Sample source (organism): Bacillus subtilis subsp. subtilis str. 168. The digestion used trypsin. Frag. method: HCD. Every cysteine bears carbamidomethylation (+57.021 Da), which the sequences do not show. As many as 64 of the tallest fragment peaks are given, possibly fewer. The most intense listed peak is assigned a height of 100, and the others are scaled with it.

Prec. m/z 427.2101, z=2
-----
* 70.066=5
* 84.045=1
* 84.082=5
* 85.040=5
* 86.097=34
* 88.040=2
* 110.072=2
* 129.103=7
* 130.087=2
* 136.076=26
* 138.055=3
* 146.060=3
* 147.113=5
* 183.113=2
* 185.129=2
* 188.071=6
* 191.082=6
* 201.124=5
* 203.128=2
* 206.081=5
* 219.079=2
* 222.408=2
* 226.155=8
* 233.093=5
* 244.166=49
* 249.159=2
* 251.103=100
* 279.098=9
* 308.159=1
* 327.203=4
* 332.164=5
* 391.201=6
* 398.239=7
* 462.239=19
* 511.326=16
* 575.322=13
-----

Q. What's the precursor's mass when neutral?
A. The neutral mass is 852.406 Da, from (m/z − 1.00728) × 2.

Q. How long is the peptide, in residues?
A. Number of residues: 7.

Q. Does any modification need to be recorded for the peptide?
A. Yes, it is modified: oxidation on M5.

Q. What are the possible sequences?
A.
#1 DYIAM(ox)PK [very strong]

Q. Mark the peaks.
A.
mz,ion
251.10,a2
244.17,y2
86.10,imm L/I
136.08,imm Y
462.24,y4
511.33,y5-CH4SO
575.32,y5
279.10,b2
226.16,y2-H2O
398.24,y4-CH4SO
129.10,y1-H2O
391.20,y3
147.11,y1
84.08,imm K-NH3
332.16,int IAM(ox)
70.07,imm P
327.20,y3-CH4SO
130.09,y1-NH3
88.04,a1
185.13,int IA
219.08,int AM(ox)

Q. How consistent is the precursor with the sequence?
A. By calculation the m/z is 427.2098, which means an error of +0.6 ppm.